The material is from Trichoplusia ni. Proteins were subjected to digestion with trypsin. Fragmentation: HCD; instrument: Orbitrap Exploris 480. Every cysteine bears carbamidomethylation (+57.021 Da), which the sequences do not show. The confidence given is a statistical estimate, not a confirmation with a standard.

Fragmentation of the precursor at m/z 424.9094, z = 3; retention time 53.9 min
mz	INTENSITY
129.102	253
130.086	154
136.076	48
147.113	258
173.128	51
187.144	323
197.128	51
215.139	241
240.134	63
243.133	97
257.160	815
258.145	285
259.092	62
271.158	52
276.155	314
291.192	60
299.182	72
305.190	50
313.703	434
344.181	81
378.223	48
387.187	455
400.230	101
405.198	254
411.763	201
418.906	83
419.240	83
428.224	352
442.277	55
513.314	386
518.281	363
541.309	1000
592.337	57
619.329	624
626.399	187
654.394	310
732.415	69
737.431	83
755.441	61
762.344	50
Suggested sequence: AARELLTLEEK
Confidence in the match: almost certain
Mods: none
Elemental formula: C55H97N15O19
Theoretical neutral mass: 1271.7085 Da
Precursor error: -1.7 ppm
Intensity explained: 79%
Backbone bonds with an ion: 8 of 10
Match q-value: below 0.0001
Protein: Small ribosomal subunit protein uS4 (LOC113502023, A0A7E5WFJ6)
Order taken from the database: A1-R3
Fragment assignments: 129.10 y1-18, 130.09 y1-17, 147.11 y1, 187.14 internal LT-28, 197.13 internal LT-18, 215.14 internal LT, 243.13 internal EL, 258.15 y2-18, 259.09 internal EE, 271.16 b5^2, 276.16 y2, 299.18 b3, 344.18 internal TLE, 378.22 b7^2, 387.19 y3-18, 400.23 a4, 405.20 y3, 418.91 parent-18^3, 419.24 parent-18^3 isotope, 428.22 b4, 513.31 a5, 518.28 y4, 541.31 b5, 592.34 y10-18^2, 619.33 y5, 626.40 a6, 654.39 b6, 732.42 y6, 737.43 b7-18, 755.44 b7